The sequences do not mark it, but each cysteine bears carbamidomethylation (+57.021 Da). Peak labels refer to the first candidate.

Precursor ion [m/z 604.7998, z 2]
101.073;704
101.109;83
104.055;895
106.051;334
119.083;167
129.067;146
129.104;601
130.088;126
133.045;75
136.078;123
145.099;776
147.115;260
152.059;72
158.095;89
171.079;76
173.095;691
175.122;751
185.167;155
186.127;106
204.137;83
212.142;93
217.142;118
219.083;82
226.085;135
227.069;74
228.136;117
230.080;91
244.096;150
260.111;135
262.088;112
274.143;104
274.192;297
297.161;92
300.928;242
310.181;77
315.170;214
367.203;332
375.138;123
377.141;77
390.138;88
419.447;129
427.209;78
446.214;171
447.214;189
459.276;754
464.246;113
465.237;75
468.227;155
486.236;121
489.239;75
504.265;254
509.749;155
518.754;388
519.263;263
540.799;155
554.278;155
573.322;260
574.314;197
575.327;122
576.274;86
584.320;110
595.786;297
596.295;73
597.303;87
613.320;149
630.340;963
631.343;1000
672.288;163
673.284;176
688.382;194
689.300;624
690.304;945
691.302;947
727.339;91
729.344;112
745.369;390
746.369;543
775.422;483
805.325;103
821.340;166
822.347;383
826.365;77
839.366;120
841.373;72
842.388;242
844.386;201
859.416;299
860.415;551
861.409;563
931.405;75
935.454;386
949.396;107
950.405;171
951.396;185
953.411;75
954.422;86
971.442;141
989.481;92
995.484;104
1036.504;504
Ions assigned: K immonium 101.109 | y1-18 129.104 | y1-17 130.088 | C(cam) immonium 133.045 | Y immonium 136.078 | a2 145.099 | y1 147.115 | b2 173.095 | b3 274.143 | y2 310.181 | y3 367.203 | y8^2+ 468.227 | y4 504.265 | y9-18^2+ 509.749 | y9^2+ 518.754 | y10^2+ 554.278 | y6 688.382 | y7 775.422 | b8 842.388 | y8 935.454 | y9 1036.504
Interpretation: TATCSALHGYK (0.99)
Calculated monoisotopic mass: 1207.5656 Da
Backbone bonds with an ion: 9 of 10
Order not shown by the fragments: A6-L7

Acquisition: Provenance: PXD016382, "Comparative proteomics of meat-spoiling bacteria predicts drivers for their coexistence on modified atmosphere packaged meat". Recorded for this sample: material: bacterial cells; medium: meat simulation medium; time: exponential growth phase. The proteins underwent trypsin digestion. The fragmentation method was HCD, and the measurements were made on Q Exactive HF-X.